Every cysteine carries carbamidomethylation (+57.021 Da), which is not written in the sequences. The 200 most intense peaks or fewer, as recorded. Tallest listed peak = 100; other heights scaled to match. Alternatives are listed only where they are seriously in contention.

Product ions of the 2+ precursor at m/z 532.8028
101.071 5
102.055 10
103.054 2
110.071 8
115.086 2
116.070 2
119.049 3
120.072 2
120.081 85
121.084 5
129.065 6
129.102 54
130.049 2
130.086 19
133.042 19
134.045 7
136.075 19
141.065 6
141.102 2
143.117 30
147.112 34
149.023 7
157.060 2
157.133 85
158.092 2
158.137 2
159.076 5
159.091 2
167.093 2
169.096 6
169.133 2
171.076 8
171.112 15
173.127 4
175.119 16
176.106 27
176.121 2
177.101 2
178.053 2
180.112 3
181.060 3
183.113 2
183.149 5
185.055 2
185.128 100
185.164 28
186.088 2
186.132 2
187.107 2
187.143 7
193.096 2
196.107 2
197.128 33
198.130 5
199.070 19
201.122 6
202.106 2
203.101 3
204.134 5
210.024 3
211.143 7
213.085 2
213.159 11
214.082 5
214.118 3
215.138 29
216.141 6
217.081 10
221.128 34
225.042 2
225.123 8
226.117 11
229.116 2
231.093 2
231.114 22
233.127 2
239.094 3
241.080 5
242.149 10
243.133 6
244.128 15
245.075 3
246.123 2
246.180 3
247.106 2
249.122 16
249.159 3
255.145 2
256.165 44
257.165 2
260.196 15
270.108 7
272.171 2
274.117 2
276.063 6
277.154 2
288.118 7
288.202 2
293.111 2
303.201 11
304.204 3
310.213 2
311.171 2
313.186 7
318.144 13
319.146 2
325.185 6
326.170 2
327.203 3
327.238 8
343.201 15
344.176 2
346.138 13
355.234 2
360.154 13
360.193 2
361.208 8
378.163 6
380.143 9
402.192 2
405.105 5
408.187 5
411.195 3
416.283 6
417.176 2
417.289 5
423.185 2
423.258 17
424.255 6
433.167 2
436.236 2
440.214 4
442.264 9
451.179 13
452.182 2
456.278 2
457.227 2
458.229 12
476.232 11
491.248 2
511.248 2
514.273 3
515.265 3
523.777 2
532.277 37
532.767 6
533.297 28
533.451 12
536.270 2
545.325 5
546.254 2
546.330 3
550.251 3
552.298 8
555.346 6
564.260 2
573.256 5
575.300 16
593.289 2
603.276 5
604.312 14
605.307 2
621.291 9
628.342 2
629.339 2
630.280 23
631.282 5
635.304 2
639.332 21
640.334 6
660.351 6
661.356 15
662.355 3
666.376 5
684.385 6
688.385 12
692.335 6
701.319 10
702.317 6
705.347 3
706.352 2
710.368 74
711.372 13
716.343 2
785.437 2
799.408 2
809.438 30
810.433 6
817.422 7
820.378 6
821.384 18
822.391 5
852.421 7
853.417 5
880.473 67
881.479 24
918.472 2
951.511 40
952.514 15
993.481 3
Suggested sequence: IAAVASEYIK (confident, 99%)
PTMs: none
Molecular formula: C49H81N11O15
Calculated monoisotopic mass: 1063.5914 Da
Intensity explained: 39%
Backbone bonds with an ion: 9 of 9
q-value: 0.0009
Specificity: one end was not made by the enzyme
Order taken from the database: none
Matched peaks:
| m/z | ion |
|---|---|
| 102.055 | imm(E) |
| 129.102 | y1-H2O |
| 130.086 | y1-NH3 |
| 136.075 | imm(Y) |
| 147.112 | y1 |
| 157.133 | a2 |
| 158.137 | a2 13C |
| 185.128 | b2 |
| 186.132 | b2 13C |
| 242.149 | internal AAV |
| 256.165 | b3 |
| 257.165 | b3 13C |
| 260.196 | y2 |
| 270.108 | internal ASE-H2O |
| 288.118 | internal ASE |
| 313.186 | internal AAVA |
| 327.238 | a4 |
| 355.234 | b4 |
| 380.143 | internal SEY |
| 423.258 | y3 |
| 451.179 | internal ASEY |
| 452.182 | internal ASEY 13C |
| 552.298 | y4 |
| 639.332 | y5 |
| 640.334 | y5 13C |
| 710.368 | y6 |
| 711.372 | y6 13C |
| 809.438 | y7 |
| 880.473 | y8 |
| 881.479 | y8 13C |
| 951.511 | y9 |
| 952.514 | y9 13C |

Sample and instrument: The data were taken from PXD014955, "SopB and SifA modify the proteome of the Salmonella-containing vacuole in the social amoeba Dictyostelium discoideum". The study covers Dictyostelium discoideum and Salmonella enterica subsp. enterica serovar Typhimurium str. 14028S. Sample conditions: fraction: gel slice 6. Digestion protease: trypsin. Data were collected with HCD fragmentation on Q Exactive.